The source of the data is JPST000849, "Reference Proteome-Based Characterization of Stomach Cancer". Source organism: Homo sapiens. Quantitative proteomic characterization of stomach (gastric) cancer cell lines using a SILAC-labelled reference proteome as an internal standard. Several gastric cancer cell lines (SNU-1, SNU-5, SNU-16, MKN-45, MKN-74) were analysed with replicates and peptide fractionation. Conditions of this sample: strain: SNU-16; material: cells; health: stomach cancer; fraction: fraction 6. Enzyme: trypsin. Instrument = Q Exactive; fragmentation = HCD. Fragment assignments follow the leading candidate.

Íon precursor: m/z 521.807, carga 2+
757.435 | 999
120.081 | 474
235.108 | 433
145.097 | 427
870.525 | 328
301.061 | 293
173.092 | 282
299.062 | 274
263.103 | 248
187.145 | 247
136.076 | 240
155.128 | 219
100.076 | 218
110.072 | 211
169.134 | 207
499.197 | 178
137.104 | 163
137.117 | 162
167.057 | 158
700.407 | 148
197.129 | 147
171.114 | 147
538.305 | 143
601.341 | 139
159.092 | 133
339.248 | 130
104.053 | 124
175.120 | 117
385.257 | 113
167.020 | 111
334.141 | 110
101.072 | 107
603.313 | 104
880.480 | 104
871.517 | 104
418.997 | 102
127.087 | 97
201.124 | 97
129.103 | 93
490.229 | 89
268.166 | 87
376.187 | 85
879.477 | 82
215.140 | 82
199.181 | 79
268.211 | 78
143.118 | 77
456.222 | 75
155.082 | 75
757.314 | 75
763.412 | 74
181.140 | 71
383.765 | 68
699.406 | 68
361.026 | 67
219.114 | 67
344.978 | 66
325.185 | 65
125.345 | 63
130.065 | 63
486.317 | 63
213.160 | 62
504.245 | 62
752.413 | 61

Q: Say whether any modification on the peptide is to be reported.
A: Yes. Modification list: a heavy SILAC label on K10.

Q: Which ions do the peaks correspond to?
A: 155.128 y1 +K[Label:13C(6)15N(2)], 268.211 y2 +L, 339.248 y3 +A, 486.317 y4 +F, 601.341 y5 +D, 700.407 y6 +V, 757.435 y7 +G, 870.525 y8 +I, 173.092 b2 +AT, 137.117 y1-H2O, 155.082 b2-H2O, 268.166 b3-H2O, 325.185 b4-H2O, 145.097 a2, 334.141 internal DFA, 120.081 imm F

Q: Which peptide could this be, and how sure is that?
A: ATIGVDFALK[Label:13C(6)15N(2)]
ID confidence: 0.99
Next best: -

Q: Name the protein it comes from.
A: Ras-related protein Rab-32 (RAB32, Q13637), residues 56 to 65 (not unique: other genes encoding it, 1).

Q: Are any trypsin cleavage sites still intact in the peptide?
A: None.

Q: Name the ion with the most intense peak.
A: The peak at m/z 757.435 is y7: the last 7 residues (GVDFALK), charge 1+.